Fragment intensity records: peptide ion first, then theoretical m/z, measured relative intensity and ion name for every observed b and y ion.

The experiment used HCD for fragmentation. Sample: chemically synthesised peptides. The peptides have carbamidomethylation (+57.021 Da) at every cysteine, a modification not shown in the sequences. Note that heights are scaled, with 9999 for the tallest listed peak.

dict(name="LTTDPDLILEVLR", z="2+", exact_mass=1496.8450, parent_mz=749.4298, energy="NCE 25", Mz=[175.1190, 215.1390, 288.2030, 316.1867, 387.2714, 431.2137, 516.3140, 528.2664, 534.3266, 591.8401, 629.3981, 642.3639, 643.2933, 692.8878, 742.4822, 756.3774, 855.5662, 869.4615, 970.5931, 982.5455, 1067.6459, 1111.5881, 1182.6729, 1210.6565, 1283.7206, 1323.7406, 1384.7682], int=[593, 5820, 784, 200, 850, 5556, 1440, 180, 6630, 843, 3132, 1220, 345, 1155, 2429, 887, 740, 616, 685, 191, 9999, 113, 2033, 94, 3623, 40, 380], assignment=["y1+", "b2+", "y2+", "b3+", "y3+", "b4+", "y4+", "b5+", "y9++", "y10++", "y5+", "y11++", "b6+", "y12++", "y6+", "b7+", "y7+", "b8+", "y8+", "b9+", "y9+", "b10+", "y10+", "b11+", "y11+", "b12+", "y12+"])

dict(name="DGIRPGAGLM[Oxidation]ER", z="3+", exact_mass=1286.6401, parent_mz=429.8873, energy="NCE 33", Mz=[173.0557, 175.1190, 221.6241, 226.1021, 270.1505, 282.6441, 298.6612, 304.1616, 334.1797, 346.6734, 362.6905, 419.2325, 423.7105, 442.2408, 451.1969, 501.7611, 539.2936, 558.3032, 564.2810, 586.8138, 596.3151, 621.3025, 667.3522, 692.3396, 724.3737, 749.3610, 837.4577, 846.4138], int=[1278, 3903, 236, 227, 285, 1245, 293, 3069, 502, 69, 182, 77, 934, 1794, 9999, 5087, 130, 4758, 1478, 3005, 2295, 3120, 1021, 448, 3606, 695, 334, 801], assignment=["b2+", "y1+", "b4++", "y3++", "b5++", "y4++", "b6++", "y2+", "b7++", "y6++", "b8++", "b9++", "y8++", "b4+", "y3+", "y9++", "b5+", "y10++", "y4+", "y11++", "b6+", "y5+", "b7+", "y6+", "b8+", "y7+", "b9+", "y8+"])

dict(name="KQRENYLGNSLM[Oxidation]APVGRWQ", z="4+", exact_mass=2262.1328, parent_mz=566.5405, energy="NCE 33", Mz=[147.0764, 245.1321, 257.1608, 323.1770, 328.6774, 333.1557, 368.5246, 371.7034, 397.5353, 407.2219, 410.2090, 413.2619, 435.2299, 466.7511, 480.7396, 484.2418, 489.2568, 495.2618, 540.2717, 542.3045, 546.2783, 552.2833, 573.2945, 595.7993, 644.3354, 645.3467, 652.3413, 656.3475, 706.3618, 712.3532, 725.8590, 742.3995, 761.3776, 813.4366, 819.4108, 932.4948, 960.4720, 989.5163, 1103.5592, 1190.5913], int=[2064, 33, 42, 56, 53, 228, 37, 6640, 644, 442, 182, 41, 133, 742, 152, 287, 173, 531, 190, 187, 3725, 2785, 685, 9999, 737, 2446, 4533, 198, 50, 129, 1481, 8817, 540, 2505, 207, 205, 716, 106, 60, 71], assignment=["y1+", "y3++", "b2+", "y5++", "b5++", "y2+", "b9+++", "y6++", "b10+++", "y7++", "b6++", "b3+", "b11+++", "b7++", "y8++", "b12+++", "y3+", "b8++", "b14+++", "b4+", "y4+", "b9++", "b15+++", "b10++", "b17+++", "y5+", "b11++", "b5+", "b18+++", "y18+++", "b12++", "y6+", "b13++", "y7+", "b6+", "b7+", "y8+", "b8+", "b9+", "b10+"])

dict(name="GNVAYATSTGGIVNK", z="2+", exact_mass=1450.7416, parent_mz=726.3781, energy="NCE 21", Mz=[136.0737, 147.1128, 172.0717, 261.1557, 271.1401, 342.1772, 360.2242, 473.3082, 474.2614, 505.2405, 530.3297, 555.7931, 576.2776, 587.3511, 591.3117, 640.8459, 677.3253, 688.3988, 764.3574, 775.4308, 865.4050, 876.4785, 922.4265, 947.5156, 979.4479, 1092.5320, 1110.5790, 1181.6161, 1191.6005, 1280.6844, 1305.6433], int=[81, 993, 2893, 3493, 6855, 6830, 3288, 491, 75, 4560, 1285, 387, 3122, 2824, 590, 1034, 1882, 2763, 677, 4516, 431, 7665, 378, 9999, 220, 1561, 8974, 4772, 1186, 207, 426], assignment=["immonium Y", "y1+", "b2+", "y2+", "b3+", "b4+", "y3+", "y4+", "y10++", "b5+", "y5+", "y11++", "b6+", "y6+", "y12++", "y13++", "b7+", "y7+", "b8+", "y8+", "b9+", "y9+", "b10+", "y10+", "b11+", "b12+", "y11+", "y12+", "b13+", "y13+", "b14+"])

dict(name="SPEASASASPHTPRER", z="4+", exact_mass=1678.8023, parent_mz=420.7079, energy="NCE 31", Mz=[175.1190, 185.0921, 265.8122, 298.1631, 314.1347, 327.1738, 329.6852, 350.8528, 379.8635, 385.1718, 398.2146, 446.7410, 472.2038, 490.2570, 525.7756, 543.2409, 557.3154, 569.2916, 604.8102, 630.2729, 648.3262, 658.3631, 683.8447, 748.3660, 795.4220], int=[1224, 1467, 522, 1448, 862, 681, 518, 144, 478, 1095, 2491, 9999, 541, 5659, 4223, 534, 795, 6215, 1827, 400, 2259, 740, 771, 285, 262], assignment=["y1+", "b2+", "y6+++", "y7+++", "b3+", "y8+++", "y5++", "y9+++", "y10+++", "b4+", "y6++", "y7++", "b5+", "y8++", "y9++", "b6+", "y4+", "y10++", "y11++", "b7+", "y12++", "y5+", "y13++", "y14++", "y6+"])

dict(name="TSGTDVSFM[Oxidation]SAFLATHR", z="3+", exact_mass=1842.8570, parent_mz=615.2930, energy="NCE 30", Mz=[175.1190, 189.0870, 312.1779, 347.1561, 413.2256, 484.2627, 597.3467, 642.3137, 691.8479, 744.4152, 749.3614, 799.8852, 815.4523, 828.3959, 871.9120, 902.4843, 1196.5881, 1283.6201], int=[4768, 5497, 1538, 813, 4694, 7406, 7328, 5942, 2973, 9999, 3335, 1604, 3071, 8754, 1650, 6655, 1267, 2915], assignment=["y1+", "b2+", "y2+", "b4+", "y3+", "y4+", "y5+", "y11++", "y12++", "y6+", "y13++", "y14++", "y7+", "y15++", "y16++", "y8+", "y10+", "y11+"])

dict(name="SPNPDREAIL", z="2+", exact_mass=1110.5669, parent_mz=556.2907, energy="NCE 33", Mz=[132.1019, 185.0921, 245.1860, 299.1350, 334.1616, 398.6828, 407.2269, 434.2014, 464.2484, 490.7434, 511.2147, 512.7747, 601.3668, 716.3937, 813.4465, 867.3955, 927.4894, 980.4796, 1024.5422], int=[1501, 2231, 689, 349, 73, 460, 627, 2207, 83, 289, 30, 759, 863, 469, 9999, 4008, 3383, 1127, 102], assignment=["y1+", "b2+", "y2+", "b3+", "b6++", "b7++", "y7++", "b8++", "y8++", "b9++", "b5+", "y9++", "y5+", "y6+", "y7+", "b8+", "y8+", "b9+", "y9+"])

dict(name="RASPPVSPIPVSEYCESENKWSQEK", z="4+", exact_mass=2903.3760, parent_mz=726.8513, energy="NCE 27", Mz=[147.1128, 206.6188, 255.1452, 276.1554, 304.6794, 315.1775, 348.1954, 396.7218, 404.2140, 412.2303, 453.2638, 460.2352, 491.2460, 501.7902, 568.2725, 608.3515, 667.2949, 695.3835, 704.9896, 712.8091, 737.3405, 766.3512, 794.3408, 805.4203, 831.7249, 858.8621, 902.3782, 905.5203, 919.4632, 951.9124, 1000.4387, 1048.5059, 1056.9807, 1105.5072, 1135.5378, 1149.0232, 1264.5804, 1424.6111, 1587.6744], int=[71, 290, 717, 77, 85, 189, 718, 1684, 66, 214, 287, 49, 260, 50, 90, 1587, 3391, 2964, 101, 131, 129, 184, 266, 76, 47, 262, 1944, 1758, 155, 515, 9999, 106, 323, 822, 165, 373, 85, 123, 73], assignment=["y1+", "b4++", "b5++", "y2+", "b6++", "b3+", "b7++", "b8++", "y3+", "b4+", "b9++", "y7++", "y4+", "b10++", "y9++", "b6+", "y16+++", "b7+", "y17+++", "y11++", "y18+++", "y19+++", "y12++", "y6+", "y21+++", "y13++", "y14++", "b9+", "y7+", "y15++", "y16++", "y8+", "y17++", "y18++", "y9+", "y19++", "y10+", "y11+", "y12+"])

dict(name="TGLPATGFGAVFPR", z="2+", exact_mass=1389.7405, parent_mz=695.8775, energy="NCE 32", Mz=[159.0764, 175.1190, 560.3009, 589.3456, 646.3671, 793.4355, 850.4570, 951.5047, 1022.5418, 1119.5834, 1119.5946], int=[4028, 7695, 9999, 1931, 7011, 2104, 7753, 9262, 5883, 9247, 9247], assignment=["b2+", "y1+", "y11++", "y5+", "y6+", "y7+", "y8+", "y9+", "y10+", "b12+", "y11+"])

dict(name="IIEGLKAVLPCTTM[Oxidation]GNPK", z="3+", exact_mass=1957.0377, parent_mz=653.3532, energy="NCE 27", Mz=[147.1128, 227.1754, 244.1656, 332.1602, 356.2180, 358.2085, 382.6840, 412.7657, 413.2395, 415.2299, 462.6993, 469.3077, 511.2257, 517.8340, 526.3235, 562.2654, 567.7678, 654.4185, 663.3130, 716.8680, 725.4556, 764.3607, 773.4100, 801.9207, 824.5240, 857.9470, 866.4420, 922.9841, 924.3914, 937.6081, 1021.4442, 1134.5282, 1194.6915, 1233.5966, 1304.6337], int=[204, 2142, 821, 188, 268, 104, 83, 129, 517, 310, 209, 212, 9999, 116, 353, 421, 580, 190, 925, 530, 512, 1849, 83, 699, 3271, 825, 3874, 586, 1050, 3725, 4348, 600, 105, 228, 180], assignment=["y1+", "b2+", "y2+", "y6++", "b3+", "y3+", "y7++", "b8++", "b4+", "y4+", "y8++", "b9++", "y9++", "b10++", "b5+", "y5+", "y10++", "b6+", "y6+", "y13++", "b7+", "y7+", "y14++", "y15++", "b8+", "b16++", "y16++", "y17++", "y8+", "b9+", "y9+", "y10+", "b11+", "y11+", "y12+"])

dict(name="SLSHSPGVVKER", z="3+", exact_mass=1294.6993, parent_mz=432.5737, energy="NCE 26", Mz=[175.1190, 201.1234, 216.6319, 266.1661, 288.1554, 304.1616, 315.7003, 344.2110, 392.7374, 425.2143, 432.2565, 436.2534, 504.7829, 512.2463, 531.3250, 548.2989, 604.8409, 630.3933, 666.3206, 687.4148, 765.3890, 784.4676, 864.4574, 871.4996], int=[687, 2668, 453, 2052, 485, 1247, 85, 116, 1244, 439, 5141, 3647, 2663, 843, 3408, 9999, 373, 312, 2141, 707, 1863, 5068, 141, 2783], assignment=["y1+", "b2+", "y3++", "y4++", "b3+", "y2+", "y5++", "y6++", "y7++", "b4+", "y3+", "y8++", "y9++", "b5+", "y4+", "y10++", "y11++", "y5+", "b7+", "y6+", "b8+", "y7+", "b9+", "y8+"])

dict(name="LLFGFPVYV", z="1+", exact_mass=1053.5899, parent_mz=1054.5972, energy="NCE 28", Mz=[227.1754, 281.1496, 431.2653, 477.2708, 578.3337, 624.3392, 774.4549], int=[799, 4523, 2522, 9999, 1372, 629, 633], assignment=["b2+", "y2+", "b4+", "y4+", "b5+", "y5+", "b7+"])

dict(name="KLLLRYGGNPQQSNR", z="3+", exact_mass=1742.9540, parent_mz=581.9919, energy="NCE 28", Mz=[175.1190, 242.1863, 312.7314, 365.1855, 376.1939, 504.2525, 508.3060, 556.8324, 620.8617, 632.3110, 638.8107, 684.8909, 695.3527, 729.3638, 751.8948, 808.4368, 1015.6047], int=[789, 579, 228, 4170, 737, 1671, 801, 416, 584, 573, 483, 263, 2353, 1269, 9999, 9272, 1470], assignment=["y1+", "b2+", "b5++", "y6++", "y3+", "y4+", "b9++", "b10++", "b11++", "y5+", "y11++", "b12++", "y12++", "y6+", "y13++", "y14++", "b9+"])

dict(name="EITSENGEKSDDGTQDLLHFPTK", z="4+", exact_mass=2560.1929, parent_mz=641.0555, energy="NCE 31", Mz=[147.1128, 243.1339, 248.1605, 344.1816, 345.2133, 428.2580, 485.7715, 492.2816, 549.8007, 600.3246, 628.8353, 629.3406, 667.9886, 686.3488, 711.0028, 740.0135, 742.4246, 743.8622, 773.6960, 787.3783, 851.4258, 944.4578, 970.5356, 988.4582, 1001.4792, 1066.0005, 1109.5166], int=[4780, 9247, 889, 642, 4929, 636, 386, 3838, 1236, 910, 1305, 4336, 1396, 1294, 1781, 2729, 2553, 641, 9999, 1373, 1276, 1039, 2242, 933, 884, 959, 884], assignment=["y1+", "b2+", "y2+", "b3+", "y3+", "y7++", "y8++", "y4+", "y9++", "y10++", "y11++", "y5+", "y18+++", "y12++", "y19+++", "y20+++", "y6+", "y13++", "y21+++", "y14++", "y15++", "y17++", "y8+", "b9+", "y18++", "y19++", "y20++"])